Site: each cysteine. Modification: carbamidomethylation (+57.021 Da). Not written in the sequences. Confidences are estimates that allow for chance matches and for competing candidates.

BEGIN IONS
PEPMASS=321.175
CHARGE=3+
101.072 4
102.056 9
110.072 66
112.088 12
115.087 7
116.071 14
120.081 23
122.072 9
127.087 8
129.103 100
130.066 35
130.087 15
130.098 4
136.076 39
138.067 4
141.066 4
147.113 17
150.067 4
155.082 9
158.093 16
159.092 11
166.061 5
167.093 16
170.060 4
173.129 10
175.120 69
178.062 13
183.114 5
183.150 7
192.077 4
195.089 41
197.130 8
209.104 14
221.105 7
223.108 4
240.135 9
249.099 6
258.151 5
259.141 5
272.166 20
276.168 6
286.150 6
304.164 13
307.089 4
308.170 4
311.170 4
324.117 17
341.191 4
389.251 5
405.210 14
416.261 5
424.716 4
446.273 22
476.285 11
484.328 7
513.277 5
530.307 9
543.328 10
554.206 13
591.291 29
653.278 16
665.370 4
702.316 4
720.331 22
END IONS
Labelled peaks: 175.120 = y1 | 591.291 = y4 | 720.331 = y5 | 158.093 = y1-17 | 405.210 = y3 | 304.164 = y2 | 112.088 = imm. R-17 | 159.092 = imm. W | 102.056 = imm. E | 286.150 = y2-18 | 702.316 = y5-18 | 424.716 = y6^2
Best candidate: IKEWTER
Conf.: firm, 99%
Theoretical neutral mass: 960.5029 Da; Matched intensity: 23%; Bond coverage: 6 of 6; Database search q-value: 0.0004; Precursor neutral mass: 960.503 Da; Order not shown by the fragments: none

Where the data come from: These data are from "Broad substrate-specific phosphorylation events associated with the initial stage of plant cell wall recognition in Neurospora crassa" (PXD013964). The sample analysed here came from Neurospora crassa. The sample: strain: FGSC 2489; genotype: wild type; medium: Vogel's salts, pre-grown on 2% sucrose; treatment: cellobiose; dose: 0.5%; time: 2 minute. Protein cleavage by trypsin. Note that the instrument was Q Exactive.